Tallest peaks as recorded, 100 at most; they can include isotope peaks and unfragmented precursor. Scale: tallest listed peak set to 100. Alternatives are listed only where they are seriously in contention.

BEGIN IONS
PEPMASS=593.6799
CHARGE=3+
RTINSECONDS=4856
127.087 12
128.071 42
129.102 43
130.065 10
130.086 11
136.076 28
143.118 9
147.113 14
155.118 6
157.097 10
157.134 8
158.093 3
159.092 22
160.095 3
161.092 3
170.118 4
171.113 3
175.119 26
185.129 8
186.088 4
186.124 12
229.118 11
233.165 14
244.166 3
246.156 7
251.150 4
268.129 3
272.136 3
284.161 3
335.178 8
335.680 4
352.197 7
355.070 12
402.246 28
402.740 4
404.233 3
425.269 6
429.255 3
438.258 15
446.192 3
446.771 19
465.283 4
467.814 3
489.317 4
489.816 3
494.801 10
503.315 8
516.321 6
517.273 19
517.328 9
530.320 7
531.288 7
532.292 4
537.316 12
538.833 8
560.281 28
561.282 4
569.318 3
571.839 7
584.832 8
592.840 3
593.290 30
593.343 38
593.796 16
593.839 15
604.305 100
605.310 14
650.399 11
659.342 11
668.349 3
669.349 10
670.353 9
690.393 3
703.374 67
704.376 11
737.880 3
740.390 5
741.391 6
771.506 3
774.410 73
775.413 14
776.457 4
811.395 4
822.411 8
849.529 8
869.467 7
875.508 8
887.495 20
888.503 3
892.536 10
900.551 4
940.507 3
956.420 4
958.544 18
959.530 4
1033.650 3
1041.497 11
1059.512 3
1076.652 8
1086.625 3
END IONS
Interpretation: GKTLHIK(carb)ALAVSDLNR
Assignment confidence: probable
Formula: C77H135N25O23
Calculated monoisotopic mass: 1778.0163 Da
Mass error: +0.9 ppm
Explained intensity: 49%
Protein: Pyruvate carboxylase, mitochondrial (PC, P11498)
Precursor neutral mass: 1778.018 Da
Residues whose order the peaks leave open: G1-K2, T3-L4, K7-A8, L14-N15
Peak identities:
- 175.119: y1
- 402.246: y3
- 517.273: y4
- 604.305: y5
- 703.374: y6
- 774.410: y7
- 887.495: y8
- 690.393: y12²⁺
- 186.124: b2
- 537.316: b5
- 650.399: b6
- 892.536: b8
- 446.771: b8²⁺
- 503.315: b9²⁺
- 1076.652: b10
- 538.833: b10²⁺
- 158.093: y1-NH3
- 272.136: y2-NH3
- 402.740: b7-NH3²⁺
- 875.508: b8-NH3
- 438.258: b8-NH3²⁺
- 494.801: b9-NH3²⁺
- 530.320: b10-NH3²⁺
- 143.118: internal AV-CO
- 157.134: internal AL-CO
- 171.113: internal AV
- 185.129: internal AL
- 229.118: internal DL
- 251.150: internal LH
- 352.197: internal TLH
- 465.283: internal TLHI
- 605.310: y5 13C
- 704.376: y6 13C
- 775.413: y7 13C
- 888.503: y8 13C

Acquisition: organism=Homo sapiens. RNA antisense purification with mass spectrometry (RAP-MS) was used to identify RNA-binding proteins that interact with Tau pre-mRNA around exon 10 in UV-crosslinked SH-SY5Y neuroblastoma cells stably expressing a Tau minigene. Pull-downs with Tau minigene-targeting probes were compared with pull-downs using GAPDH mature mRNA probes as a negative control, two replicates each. Experimental condition: strain: SH-SY5Y; material: cells; genotype: stably expressing Tau minigene; treatment: GAPDH mRNA probe pull-down (control); extract: RNA antisense purification after UV crosslinking. Protein cleavage by trypsin. Fragment spectra were generated by HCD and measured on Q Exactive HF.